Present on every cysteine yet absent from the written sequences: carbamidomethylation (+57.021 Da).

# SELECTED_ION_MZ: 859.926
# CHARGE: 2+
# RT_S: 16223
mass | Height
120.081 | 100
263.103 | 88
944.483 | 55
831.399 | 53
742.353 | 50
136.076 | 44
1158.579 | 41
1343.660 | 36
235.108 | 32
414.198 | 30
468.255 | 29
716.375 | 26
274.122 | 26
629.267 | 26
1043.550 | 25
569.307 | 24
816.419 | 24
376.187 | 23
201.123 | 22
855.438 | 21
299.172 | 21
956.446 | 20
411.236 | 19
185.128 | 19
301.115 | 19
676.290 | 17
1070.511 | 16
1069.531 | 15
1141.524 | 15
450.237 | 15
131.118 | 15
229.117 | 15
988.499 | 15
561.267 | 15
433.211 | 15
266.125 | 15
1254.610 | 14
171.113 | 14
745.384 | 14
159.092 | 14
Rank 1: FDLGQDVIDFTGHALA [99%]
Formula: C78H115N19O25
Theoretical neutral mass: 1717.8312 Da
Cleavages seen: 11 of 15
Neutral mass: 1717.837 Da
Residues the ladder does not order: F1-D2, H13-A16
Fragment matches: 120.08 imm F | 171.11 int LG | 185.13 y2-H2O | 201.12 int DL-CO | 229.12 int DL | 235.11 a2 | 263.10 b2 | 266.13 int GHA | 299.17 int LGQ | 301.12 int GQD | 376.19 b3 | 411.24 y4 | 414.20 int DLGQ | 433.21 b4 | 468.26 y5 | 561.27 b5 | 569.31 y6 | 676.29 b6 | 716.38 y7 | 831.40 y8 | 944.48 y9 | 1043.55 y10 | 1158.58 y11 | 1343.66 y13

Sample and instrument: Taxon: Homo sapiens. Sample conditions: strain: RPE-1; material: cells; time: 8 h chase. Spectra were acquired by HCD fragmentation.